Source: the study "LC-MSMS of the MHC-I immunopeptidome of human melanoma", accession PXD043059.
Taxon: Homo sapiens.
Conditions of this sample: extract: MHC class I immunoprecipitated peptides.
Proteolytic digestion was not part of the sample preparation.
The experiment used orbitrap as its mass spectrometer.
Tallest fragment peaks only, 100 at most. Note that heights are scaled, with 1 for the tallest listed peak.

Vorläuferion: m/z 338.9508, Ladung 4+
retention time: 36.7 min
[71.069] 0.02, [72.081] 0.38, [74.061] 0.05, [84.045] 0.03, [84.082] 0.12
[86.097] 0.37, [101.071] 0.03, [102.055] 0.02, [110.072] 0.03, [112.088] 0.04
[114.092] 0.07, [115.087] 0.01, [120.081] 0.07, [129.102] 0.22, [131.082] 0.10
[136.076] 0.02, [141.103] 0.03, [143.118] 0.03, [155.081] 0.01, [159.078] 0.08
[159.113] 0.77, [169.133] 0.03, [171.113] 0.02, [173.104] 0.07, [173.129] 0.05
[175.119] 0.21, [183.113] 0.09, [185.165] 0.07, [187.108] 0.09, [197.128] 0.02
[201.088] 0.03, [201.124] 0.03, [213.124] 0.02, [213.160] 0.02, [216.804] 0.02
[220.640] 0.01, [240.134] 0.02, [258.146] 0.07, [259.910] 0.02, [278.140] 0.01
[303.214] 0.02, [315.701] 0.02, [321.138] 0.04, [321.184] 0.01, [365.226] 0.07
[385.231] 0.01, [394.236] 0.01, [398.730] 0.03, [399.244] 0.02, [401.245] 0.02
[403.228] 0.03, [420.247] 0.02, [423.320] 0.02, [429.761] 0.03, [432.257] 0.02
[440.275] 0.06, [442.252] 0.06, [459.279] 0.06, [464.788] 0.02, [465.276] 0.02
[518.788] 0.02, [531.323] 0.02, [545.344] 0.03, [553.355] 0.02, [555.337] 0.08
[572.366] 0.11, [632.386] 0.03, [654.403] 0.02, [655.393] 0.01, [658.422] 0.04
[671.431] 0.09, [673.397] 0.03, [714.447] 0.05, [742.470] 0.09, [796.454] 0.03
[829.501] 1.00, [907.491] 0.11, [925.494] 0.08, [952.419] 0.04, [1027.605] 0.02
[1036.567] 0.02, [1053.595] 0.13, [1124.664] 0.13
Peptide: SVIKEGWLHKR, very high
Mods: none | Calculated monoisotopic mass: 1351.7725 Da | Precursor mass error: +1.2 ppm | Bonds covered: 8 of 10 | Protein's organism: Homo sapiens
Fragment matches:
  72.081 immonium V
  84.045 immonium E-H2O
  84.082 immonium K-NH3
  86.097 immonium L/I
  102.055 immonium E
  110.072 immonium H
  112.088 immonium R-NH3
  159.113 a2
  175.119 y1
  187.108 b2
  220.640 y3^2+
  303.214 y2
  398.730 y6^2+
  440.275 y3
  518.788 y8-NH3^2+
  553.355 y4
  796.454 y6
  907.491 y7-H2O
  925.494 y7
  1036.567 y8-NH3
  1053.595 y8